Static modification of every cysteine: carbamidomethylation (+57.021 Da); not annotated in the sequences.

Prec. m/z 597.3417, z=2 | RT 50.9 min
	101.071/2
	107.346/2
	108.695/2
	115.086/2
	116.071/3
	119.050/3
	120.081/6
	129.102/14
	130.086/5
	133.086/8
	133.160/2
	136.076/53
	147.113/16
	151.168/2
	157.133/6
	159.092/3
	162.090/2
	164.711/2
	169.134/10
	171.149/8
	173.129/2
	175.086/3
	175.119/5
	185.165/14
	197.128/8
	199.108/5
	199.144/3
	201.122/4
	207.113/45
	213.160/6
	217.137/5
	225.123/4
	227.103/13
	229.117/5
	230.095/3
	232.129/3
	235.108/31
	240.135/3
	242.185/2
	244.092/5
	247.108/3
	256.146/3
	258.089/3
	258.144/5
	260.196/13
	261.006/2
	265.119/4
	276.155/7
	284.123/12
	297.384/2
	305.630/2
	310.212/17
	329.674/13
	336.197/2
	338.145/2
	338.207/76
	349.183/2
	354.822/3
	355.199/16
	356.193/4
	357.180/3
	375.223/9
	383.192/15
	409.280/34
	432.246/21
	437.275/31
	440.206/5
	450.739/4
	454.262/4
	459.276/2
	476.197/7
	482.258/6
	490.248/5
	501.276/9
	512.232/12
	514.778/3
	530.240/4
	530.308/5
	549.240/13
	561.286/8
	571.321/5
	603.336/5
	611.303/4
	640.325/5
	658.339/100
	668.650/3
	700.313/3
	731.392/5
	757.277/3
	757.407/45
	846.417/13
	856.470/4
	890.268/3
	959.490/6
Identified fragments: y1 (147.113); y2 (276.155); y3 (375.223); y4 (432.246); y5 (561.286); y6 (658.339); y6²⁺ (329.674); y7 (757.407); y8 (856.470); b2 (225.123); b3 (338.207); b4 (437.275); y1-H2O (129.102); y1-NH3 (130.086); y2-H2O (258.144); y6-H2O (640.325); b2-H2O (207.113); a2 (197.128); a3 (310.212); a4 (409.280); int. VV-CO (171.149); int. LV-CO (185.165); int. PE-CO (199.108); int. VV (199.144); int. VE-CO (201.122); int. LV (213.160); int. PE (227.103); int. VE (229.117); int. PEG (284.123); int. VPEG (383.192); int. PEGVE (512.232); Q immonium (101.071)
Suggested sequence: (-17.03)-QLLVVPEGVEK
Posterior probability: 0.99
Elemental formula: C55H92N12O17
Monoisotopic mass: 1192.6703 Da
Precursor error: -1.2 ppm
Cleavages seen: 9 of 10
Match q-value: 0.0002
From protein: Complement C3 (LOC106569365, A0A1S3LZ12)
Residues: 916-926
Organism: Salmo salar
Observed mass: 1192.669 Da

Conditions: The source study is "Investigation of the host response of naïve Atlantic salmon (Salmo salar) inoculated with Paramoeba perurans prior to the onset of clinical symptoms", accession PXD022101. The sample material stems from Salmo salar. Recorded for this sample: material: blood serum. Protease used: trypsin. MS2 spectra: HCD, acquired on Q Exactive.